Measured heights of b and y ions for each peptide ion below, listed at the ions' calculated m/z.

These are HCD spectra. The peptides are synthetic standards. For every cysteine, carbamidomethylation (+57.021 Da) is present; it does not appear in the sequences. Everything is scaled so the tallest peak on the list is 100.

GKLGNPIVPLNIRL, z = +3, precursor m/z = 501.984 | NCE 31
132.102  6 y1
186.124  5 b2
284.166  17 b6++
288.203  1 y2
340.708  3 b7++
363.237  37 y6++
390.242  2 b8++
401.287  2 y3
412.771  1 y7++
470.272  26 b5
495.311  1 b10++
515.330  18 y4
567.325  17 b6
628.414  14 y5
680.409  23 b7
725.467  100 y6
779.477  10 b8
824.535  24 y7

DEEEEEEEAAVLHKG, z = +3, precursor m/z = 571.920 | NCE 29
204.134  33 y2
245.077  100 b2
277.176  5 y5++
312.695  5 y6++
341.193  41 y3
348.214  11 y7++
374.119  20 b3
412.735  5 y8++
454.277  43 y4
477.256  17 y9++
541.777  25 y10++
553.346  25 y5
606.299  30 y11++
624.383  38 y6
670.820  52 y12++
695.420  36 y7
735.341  83 y13++
761.247  7 b6
824.462  23 y8
953.505  16 y9
1082.548  10 y10
1211.590  5 y11

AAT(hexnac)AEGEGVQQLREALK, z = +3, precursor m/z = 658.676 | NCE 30
143.081  20 b2
147.113  28 y1
260.197  27 y2
331.234  19 y3
460.277  10 y4
493.293  3 y8++
571.338  20 y10++
616.378  31 y5
635.859  5 y11++
664.370  100 y12++
728.891  97 y13++
764.410  99 y14++
857.520  25 y7
985.579  49 y8
1084.647  11 y9
1141.669  65 y10
1270.711  14 y11
1327.733  58 y12
1456.775  23 y13
1527.812  9 y14

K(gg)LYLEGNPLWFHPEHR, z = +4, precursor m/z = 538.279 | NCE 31
175.119  8 y1
269.640  11 y4++
312.178  14 y2
338.170  10 y5++
356.229  11 b2
406.877  45 y9+++
411.704  9 y6++
441.220  2 y3
504.744  45 y7++
515.272  1 b8++
519.293  33 b3
538.273  69 y4
561.286  28 y8++
609.812  100 y9++
632.377  23 b4
666.833  4 y10++
675.332  24 y5
695.344  12 y11++
759.865  6 y12++
761.419  11 b5
816.408  2 y13++
818.441  17 b6
822.401  19 y6
932.484  12 b7
1008.480  13 y7
1121.564  2 y8

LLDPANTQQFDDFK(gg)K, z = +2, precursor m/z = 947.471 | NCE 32
147.113  22 y1
227.175  27 b2
342.202  34 b3
389.251  45 y2
510.292  9 b5
536.319  43 y3
624.335  6 b6
651.346  42 y4
692.828  7 y10++
766.373  42 y5
776.873  100 y12++
834.387  12 y13++
913.441  59 y6
1041.500  41 y7
1169.559  29 y8
1270.606  66 y9
1384.649  45 y10
1455.686  15 y11
1552.739  40 y12
1667.766  10 y13

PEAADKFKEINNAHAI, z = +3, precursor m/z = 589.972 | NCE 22
132.102  15 y1
203.139  15 y2
227.103  32 b2
340.198  6 y3
444.235  9 b8++
484.204  6 b5
508.756  9 b9++
565.298  15 b10++
639.321  6 y6
642.857  15 y11++
700.370  9 y12++
714.859  12 b13++
735.889  6 y13++
771.407  100 y14++
783.389  21 b14++
818.908  9 b15++
835.928  26 y15++
881.448  12 y8

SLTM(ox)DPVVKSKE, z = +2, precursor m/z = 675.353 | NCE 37
148.060  10 y1
201.123  79 b2
276.155  36 y2
302.171  33 b3
363.187  45 y3
393.740  19 y7++
449.206  4 b4
451.253  5 y8++
491.282  90 y4
494.263  5 b9++
524.771  5 y9++
564.233  8 b5
575.295  10 y10++
590.351  43 y5
689.419  7 y6
760.355  4 b7
786.472  100 y7
859.423  2 b8
901.499  27 y8
1048.534  7 y9
1149.582  8 y10